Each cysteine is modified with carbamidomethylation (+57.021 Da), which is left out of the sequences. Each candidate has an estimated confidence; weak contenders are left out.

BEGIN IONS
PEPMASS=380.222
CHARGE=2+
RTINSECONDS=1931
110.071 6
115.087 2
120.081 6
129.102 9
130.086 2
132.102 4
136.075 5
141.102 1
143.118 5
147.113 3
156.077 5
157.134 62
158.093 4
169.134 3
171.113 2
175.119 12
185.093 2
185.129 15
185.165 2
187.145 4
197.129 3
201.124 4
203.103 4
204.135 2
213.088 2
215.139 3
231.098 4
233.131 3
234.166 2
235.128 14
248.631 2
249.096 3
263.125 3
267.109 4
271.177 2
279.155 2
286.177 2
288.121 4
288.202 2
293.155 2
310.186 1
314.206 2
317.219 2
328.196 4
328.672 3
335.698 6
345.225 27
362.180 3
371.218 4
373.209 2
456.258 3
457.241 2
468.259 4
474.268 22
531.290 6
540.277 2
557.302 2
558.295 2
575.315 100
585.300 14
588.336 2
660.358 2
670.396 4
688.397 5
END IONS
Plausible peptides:
  ALTEGLR, high, 99%
Molecular formula: C32H58N10O11
Bond coverage: 6 of 6
Neutral mass: 758.429 Da
Cleavage: one end was not made by the enzyme
Fragment matches: 143.12 int GL-CO, 157.13 a2, 158.09 y1-NH3, 171.11 int GL, 175.12 y1, 185.13 b2, 187.15 int LT-CO, 197.13 int LT-H2O, 203.10 int TE-CO, 213.09 int TE-H2O, 215.14 int LT, 231.10 int TE, 271.18 y2-NH3, 279.16 y5-H2O++, 286.18 b3, 288.12 int TEG, 288.20 y2, 328.20 y3-NH3, 335.70 y6-H2O++, 345.23 y3, 371.22 prec-H2O++, 456.26 y4-H2O, 457.24 y4-NH3, 474.27 y4, 557.30 y5-H2O, 575.32 y5, 688.40 y6

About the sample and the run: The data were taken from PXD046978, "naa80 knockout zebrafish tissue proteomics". The sample material stems from Danio rerio. Experimental condition: material: gut; genotype: wild type. The digesting enzyme was trypsin. The mass spectrometer used was Orbitrap Exploris 480, with HCD as the fragmentation method.